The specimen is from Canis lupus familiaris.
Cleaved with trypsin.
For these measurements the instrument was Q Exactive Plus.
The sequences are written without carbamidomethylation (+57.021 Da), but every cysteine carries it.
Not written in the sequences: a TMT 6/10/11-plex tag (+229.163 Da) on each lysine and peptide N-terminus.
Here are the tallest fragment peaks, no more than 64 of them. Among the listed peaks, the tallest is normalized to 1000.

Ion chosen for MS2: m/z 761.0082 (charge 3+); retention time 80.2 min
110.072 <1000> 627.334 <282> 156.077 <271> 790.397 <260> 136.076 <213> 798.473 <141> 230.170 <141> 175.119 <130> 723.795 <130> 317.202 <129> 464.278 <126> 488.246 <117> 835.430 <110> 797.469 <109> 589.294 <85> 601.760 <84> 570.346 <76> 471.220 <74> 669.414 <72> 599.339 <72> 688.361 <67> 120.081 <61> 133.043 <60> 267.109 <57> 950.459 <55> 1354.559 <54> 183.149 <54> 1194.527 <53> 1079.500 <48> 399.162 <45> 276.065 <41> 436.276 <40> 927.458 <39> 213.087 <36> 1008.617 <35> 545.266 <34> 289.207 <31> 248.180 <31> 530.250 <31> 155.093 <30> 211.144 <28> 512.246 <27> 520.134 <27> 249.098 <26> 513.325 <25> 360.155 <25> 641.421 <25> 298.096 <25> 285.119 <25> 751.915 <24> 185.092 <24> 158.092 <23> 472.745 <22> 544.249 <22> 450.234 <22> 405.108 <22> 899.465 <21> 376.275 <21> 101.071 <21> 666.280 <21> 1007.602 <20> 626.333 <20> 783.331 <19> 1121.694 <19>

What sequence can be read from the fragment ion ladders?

The precursor's neutral mass is 2280.003 Da, given m/z 761.0082 and charge 3+.

y series read C-terminus first; origin at water plus a proton (19.018):
y1 175.119: +156.101 = R
y ion 488.246: +313.127 = an unresolved gap
y ion 589.294: +101.048 = T
y ion 688.361: +99.067 = V
y ion 835.430: +147.069 = F
y ion 950.459: +115.029 = D
y ion 1079.500: +129.041 = E
y ion 1194.527: +115.027 = D
y ion 1354.559: +160.032 = C(+57.02)
MH+ exceeds the last y ion by 926.45, corresponding to an unresolved gap

b ions: N-terminus first, starting mass one proton (1.007):
b1 317.202: +316.195 = S with the terminal +229.16
b3 627.334: +310.132 = a gap that fits F + Y (order open)
b4 790.397: +163.063 = Y
b5 927.458: +137.061 = H

These steps get as far as S[310.132 Da]YHCDEDFVT[313.127 Da]R, leaving the gaps open.

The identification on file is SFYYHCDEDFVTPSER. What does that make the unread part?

310.132: FY, 310.132 by calculation
313.127: PSE, 313.127 by calculation
The peptide's calculated mass is 2280.000 Da.

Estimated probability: 99%
Annotated peaks: {"Imm-H": 110.07, "Imm-F": 120.08, "Imm-C(cam)": 133.04, "Imm-Y": 136.08, "y1-17": 158.09, "y1": 175.12, "int. PS": 185.09, "cleaved tag": 230.17, "int. CD": 276.07, "a1": 289.21, "int. HC": 298.10, "b1": 317.20, "int. CDE": 405.11, "a2": 436.28, "y4-17": 471.22, "y4": 488.25, "int. CDED": 520.13, "b6^2+": 544.25, "y5": 589.29, "a3": 599.34, "b7^2+": 601.76, "b3": 627.33, "b8^2+": 666.28, "y6": 688.36, "b9^2+": 723.80, "b4": 790.40, "y7": 835.43, "a5": 899.47, "b5": 927.46, "y8": 950.46, "y9": 1079.50, "y10": 1194.53, "y11": 1354.56}